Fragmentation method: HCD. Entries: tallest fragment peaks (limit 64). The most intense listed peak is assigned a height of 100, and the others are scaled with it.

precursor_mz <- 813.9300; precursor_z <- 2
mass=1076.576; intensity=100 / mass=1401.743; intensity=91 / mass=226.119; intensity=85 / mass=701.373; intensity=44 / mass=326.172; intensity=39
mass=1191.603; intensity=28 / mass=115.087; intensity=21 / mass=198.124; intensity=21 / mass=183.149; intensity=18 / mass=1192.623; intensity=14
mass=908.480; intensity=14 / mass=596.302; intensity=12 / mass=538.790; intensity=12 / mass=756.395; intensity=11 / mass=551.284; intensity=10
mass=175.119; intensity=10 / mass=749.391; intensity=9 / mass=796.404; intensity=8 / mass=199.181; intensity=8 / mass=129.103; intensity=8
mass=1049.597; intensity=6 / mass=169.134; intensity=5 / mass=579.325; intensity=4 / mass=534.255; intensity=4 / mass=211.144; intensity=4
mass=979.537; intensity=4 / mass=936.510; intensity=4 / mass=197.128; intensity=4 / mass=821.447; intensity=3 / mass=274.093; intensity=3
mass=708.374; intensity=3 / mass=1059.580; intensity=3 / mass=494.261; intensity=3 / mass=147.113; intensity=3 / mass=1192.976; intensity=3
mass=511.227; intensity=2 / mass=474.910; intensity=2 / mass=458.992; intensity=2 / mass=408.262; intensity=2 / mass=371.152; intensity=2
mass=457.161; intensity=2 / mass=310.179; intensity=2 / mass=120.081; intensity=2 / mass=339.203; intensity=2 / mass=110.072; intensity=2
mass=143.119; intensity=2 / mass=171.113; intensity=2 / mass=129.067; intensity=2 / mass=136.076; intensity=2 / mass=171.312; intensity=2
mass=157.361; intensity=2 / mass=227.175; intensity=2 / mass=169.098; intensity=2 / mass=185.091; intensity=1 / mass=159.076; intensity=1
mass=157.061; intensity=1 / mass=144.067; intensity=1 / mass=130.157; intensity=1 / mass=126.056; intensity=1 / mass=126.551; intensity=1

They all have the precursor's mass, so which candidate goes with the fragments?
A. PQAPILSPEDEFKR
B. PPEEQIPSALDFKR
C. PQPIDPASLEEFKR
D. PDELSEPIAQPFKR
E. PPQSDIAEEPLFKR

Chosen: C (PQPIDPASLEEFKR).

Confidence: 99%
What each peak is:
1076.576: y9
1401.743: y12
226.119: b2
701.373: y12 2+
326.172: int. PID
1191.603: y10
198.124: a2
183.149: int. PI-CO
908.480: y7
596.302: y10 2+
538.790: y9 2+
756.395: y13-H2O 2+
551.284: b5
175.119: y1
579.325: y4
534.255: b5-NH3
211.144: int. PI
821.447: y6
708.374: y5
494.261: int. PIDPA
120.081: F immonium
339.203: int. QPI
169.098: int. PA
159.076: int. AS